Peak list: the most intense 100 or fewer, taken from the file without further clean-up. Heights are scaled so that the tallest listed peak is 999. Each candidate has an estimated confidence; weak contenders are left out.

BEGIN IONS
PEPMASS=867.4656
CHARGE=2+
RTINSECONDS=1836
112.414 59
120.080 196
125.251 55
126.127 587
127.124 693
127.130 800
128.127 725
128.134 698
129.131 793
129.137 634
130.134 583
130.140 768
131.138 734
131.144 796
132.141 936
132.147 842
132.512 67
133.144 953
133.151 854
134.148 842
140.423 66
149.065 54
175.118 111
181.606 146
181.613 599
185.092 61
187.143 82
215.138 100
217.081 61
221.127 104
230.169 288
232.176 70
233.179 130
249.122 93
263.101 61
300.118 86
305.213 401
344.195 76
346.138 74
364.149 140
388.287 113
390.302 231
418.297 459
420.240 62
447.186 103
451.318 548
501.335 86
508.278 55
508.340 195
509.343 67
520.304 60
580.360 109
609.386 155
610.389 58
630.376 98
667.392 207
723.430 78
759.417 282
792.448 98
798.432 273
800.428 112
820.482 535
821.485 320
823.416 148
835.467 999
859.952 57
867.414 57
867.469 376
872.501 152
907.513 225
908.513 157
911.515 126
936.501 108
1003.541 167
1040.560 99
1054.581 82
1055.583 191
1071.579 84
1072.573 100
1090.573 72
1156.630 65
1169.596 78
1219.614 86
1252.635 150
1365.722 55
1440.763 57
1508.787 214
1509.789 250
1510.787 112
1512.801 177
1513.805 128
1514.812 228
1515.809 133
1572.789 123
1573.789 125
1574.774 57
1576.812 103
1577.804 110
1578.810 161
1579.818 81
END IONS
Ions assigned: 451.318 -> y1+ +K(tmtpro), 580.360 -> y2+ +E, 667.392 -> y3+ +S, 798.432 -> y4+ +M, 911.515 -> y5+ +I, 1040.560 -> y6+ +E, 1169.596 -> y7+ +E, 418.297 -> b1+ +(tmtpro)-L, 823.416 -> b4+ +M(ox)EE, 936.501 -> b5+ +I, 1252.635 -> y8-CH4SO+, 501.335 -> b2-CH4SO+, 630.376 -> b3-CH4SO+, 759.417 -> b4-CH4SO+, 872.501 -> b5-CH4SO+, 1003.541 -> b6-CH4SO+, 1090.573 -> b7-CH4SO+, 1219.614 -> b8-CH4SO+, 390.302 -> a1+, 835.467 -> p-CH4SO++, 867.469 -> p++, 305.213 -> cleaved tag, 126.127 -> reporter, 127.124 -> reporter, 127.130 -> reporter, 128.127 -> reporter, 128.134 -> reporter, 129.131 -> reporter, 129.137 -> reporter, 130.134 -> reporter, 130.140 -> reporter, 131.138 -> reporter, 131.144 -> reporter, 132.141 -> reporter, 132.147 -> reporter, 133.144 -> reporter, 133.151 -> reporter, 134.148 -> reporter
Sequences that fit: {"(tmtpro)-LM(ox)EEIMSEK(tmtpro)": "almost certain, 99%"}
Mods: a TMTpro tag on the N-terminus, oxidation on M2 and a TMTpro tag on K9 | Elemental formula: C62[13C]14H130N12[15N]4O24S2 | Precursor mass error: -4.0 ppm | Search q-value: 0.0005 | From protein: Probable ATP-dependent RNA helicase DDX5 (DDX5, P17844) | Position in protein: 332-340 | Organism: Homo sapiens

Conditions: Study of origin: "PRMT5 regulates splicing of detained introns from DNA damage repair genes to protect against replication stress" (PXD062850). Taxonomy: Homo sapiens. Sample details: material: Merkel cell carcinoma cells. Enzymatic digestion was performed using trypsin. Which instrument and fragmentation? Orbitrap Eclipse and HCD.